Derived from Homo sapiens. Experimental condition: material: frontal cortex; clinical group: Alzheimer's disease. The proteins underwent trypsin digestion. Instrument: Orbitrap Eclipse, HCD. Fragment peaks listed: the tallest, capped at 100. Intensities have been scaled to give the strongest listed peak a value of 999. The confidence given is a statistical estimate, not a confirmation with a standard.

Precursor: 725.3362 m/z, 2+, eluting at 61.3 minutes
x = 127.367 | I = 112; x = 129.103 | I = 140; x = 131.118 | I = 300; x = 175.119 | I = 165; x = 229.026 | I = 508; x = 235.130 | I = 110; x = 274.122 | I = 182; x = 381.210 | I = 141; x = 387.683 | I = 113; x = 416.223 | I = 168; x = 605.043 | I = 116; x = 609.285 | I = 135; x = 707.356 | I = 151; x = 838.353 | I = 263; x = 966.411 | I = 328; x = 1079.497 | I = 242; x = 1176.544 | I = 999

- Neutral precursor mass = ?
  1448.658 Da [(m/z − 1.00728) × 2].

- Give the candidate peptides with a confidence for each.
  IC[Carbamidomethyl]PLQC[Carbamidomethyl]IC[Carbamidomethyl]TER
Conf.: almost certain

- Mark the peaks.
  y1 175.119
y6 838.353
y7 966.411
y8 1079.497
y9 1176.544
b2 274.122

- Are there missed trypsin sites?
  No missed cleavages.

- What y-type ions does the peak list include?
  y1, y6, y7, y8 and y9.

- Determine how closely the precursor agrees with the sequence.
  Compared with the calculated m/z (725.3360), the error amounts to +0.3 ppm.